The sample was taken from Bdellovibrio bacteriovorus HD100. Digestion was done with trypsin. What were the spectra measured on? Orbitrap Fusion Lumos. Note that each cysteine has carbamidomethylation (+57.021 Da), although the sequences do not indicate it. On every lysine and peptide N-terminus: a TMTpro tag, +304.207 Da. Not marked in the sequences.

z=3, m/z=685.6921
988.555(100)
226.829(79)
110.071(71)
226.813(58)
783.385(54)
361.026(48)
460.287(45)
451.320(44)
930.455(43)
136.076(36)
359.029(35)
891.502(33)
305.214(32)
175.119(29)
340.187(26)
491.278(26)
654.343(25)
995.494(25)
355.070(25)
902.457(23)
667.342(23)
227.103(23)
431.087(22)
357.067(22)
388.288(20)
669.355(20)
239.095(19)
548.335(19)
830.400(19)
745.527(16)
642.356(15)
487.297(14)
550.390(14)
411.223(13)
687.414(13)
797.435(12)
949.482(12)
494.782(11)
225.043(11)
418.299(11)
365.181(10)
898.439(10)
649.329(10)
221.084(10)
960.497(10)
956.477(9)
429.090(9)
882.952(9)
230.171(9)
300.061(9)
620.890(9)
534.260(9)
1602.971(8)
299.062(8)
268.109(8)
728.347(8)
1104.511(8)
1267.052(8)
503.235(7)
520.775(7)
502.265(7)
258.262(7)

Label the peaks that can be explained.
175.119 (y1), 487.297 (y5), 687.414 (y7), 891.502 (y9), 988.555 (y10), 494.782 (y10 2+), 491.278 (b2), 654.343 (b3), 783.385 (b4), 930.455 (b5), 534.260 (b6 2+), 728.347 (b10 2+), 902.457 (a5), 502.265 (internal PGFSL), 110.071 (imm(H)), 136.076 (imm(Y)), 305.214 (whole tag)

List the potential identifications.
1. ADYEFHPGFSLVVGGR (prob. 0.99)